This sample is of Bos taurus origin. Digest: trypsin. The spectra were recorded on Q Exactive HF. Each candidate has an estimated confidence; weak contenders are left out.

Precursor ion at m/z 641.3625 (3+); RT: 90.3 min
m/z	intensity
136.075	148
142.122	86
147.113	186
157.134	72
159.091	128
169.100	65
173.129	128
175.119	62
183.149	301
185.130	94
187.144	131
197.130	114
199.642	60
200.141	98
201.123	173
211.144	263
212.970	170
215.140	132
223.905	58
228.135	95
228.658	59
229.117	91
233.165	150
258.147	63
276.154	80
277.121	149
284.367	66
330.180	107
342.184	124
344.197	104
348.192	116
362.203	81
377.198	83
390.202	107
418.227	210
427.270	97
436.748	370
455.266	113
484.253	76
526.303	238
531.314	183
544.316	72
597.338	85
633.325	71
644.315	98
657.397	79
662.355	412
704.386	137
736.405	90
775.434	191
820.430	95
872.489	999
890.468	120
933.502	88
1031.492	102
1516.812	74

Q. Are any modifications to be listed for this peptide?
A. No, there is none to report.

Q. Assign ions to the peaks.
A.
872.489	y8
662.355	y6
436.748	y8^2
183.149	internal PL-CO
211.144	internal PL
526.303	internal PLMIA
418.227	y4
775.434	y7
147.113	y1
531.314	y5
201.123	internal LS
215.140	b2
187.144	a2
173.129	internal LS-CO
342.184	internal PLM
348.192	internal FLS
197.130	b2-H2O
455.266	internal PLMI
390.202	internal LFE
330.180	internal FLS-H2O
344.197	b3-H2O
185.130	internal IA
229.117	internal EV
933.502	b8-H2O
597.338	internal PLMIAA
362.203	b3
276.154	y2
657.397	b6-H2O
157.134	internal IA-CO
544.316	b5-H2O
258.147	y2-H2O

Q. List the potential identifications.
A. LTFLSLFEVPLMIAAEK (99%)

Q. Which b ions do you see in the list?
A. b2 and b3.

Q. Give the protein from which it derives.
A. Antigen peptide transporter 2 (TAP2, E1BJS0), residues 305 to 321; number of other genes with the same peptide: 2.

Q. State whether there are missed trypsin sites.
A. Count: 0.